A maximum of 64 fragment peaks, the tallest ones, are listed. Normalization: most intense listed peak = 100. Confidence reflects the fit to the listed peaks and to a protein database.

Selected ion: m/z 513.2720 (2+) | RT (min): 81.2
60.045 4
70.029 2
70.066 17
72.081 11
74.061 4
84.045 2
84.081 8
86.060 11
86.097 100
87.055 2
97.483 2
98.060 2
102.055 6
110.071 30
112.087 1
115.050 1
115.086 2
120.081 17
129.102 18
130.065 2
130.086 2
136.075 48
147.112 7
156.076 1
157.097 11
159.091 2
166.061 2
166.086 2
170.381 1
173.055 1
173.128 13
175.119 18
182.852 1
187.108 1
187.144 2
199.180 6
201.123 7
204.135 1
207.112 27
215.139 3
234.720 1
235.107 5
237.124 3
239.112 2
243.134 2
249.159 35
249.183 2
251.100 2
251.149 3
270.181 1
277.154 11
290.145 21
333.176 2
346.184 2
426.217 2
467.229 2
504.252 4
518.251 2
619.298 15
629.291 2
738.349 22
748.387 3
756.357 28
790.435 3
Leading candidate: (+43.01)-LIHTLDDR, 85% or another sequence or form, 15%
PTMs: carbamylation on the N-terminus | Calculated monoisotopic mass: 1024.5302 Da | Source protein: Serrate RNA effector molecule homolog (SRRT, Q9BXP5) | Location: 527-534 | Neutral mass: 1024.529 Da | Residues the ladder does not order: L5-D6
Annotation:
ion	m/z
T immonium	74.061
L/I immonium	86.097
H immonium	110.071
R-17 immonium	112.087
a1	129.102
b1	157.097
y1	175.119
int(TL-28)	187.144
int(TL)	215.139
int(HT)	239.112
int(IH)	251.149
b2	270.181
y2	290.145
b7^2	426.217
y4	518.251
y5	619.298
y6-18	738.349
y6	756.357

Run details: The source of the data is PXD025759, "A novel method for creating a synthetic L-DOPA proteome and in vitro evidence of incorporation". The biological source of the sample is Homo sapiens. Sample conditions: strain: SH-SY5Y; material: cell lysate tryptic digest (pooled, untreated cells); treatment: tyrosinase conversion; dose: tyrosinase:peptide 2:1. Proteolysis was carried out with trypsin. The spectra were recorded on Q Exactive.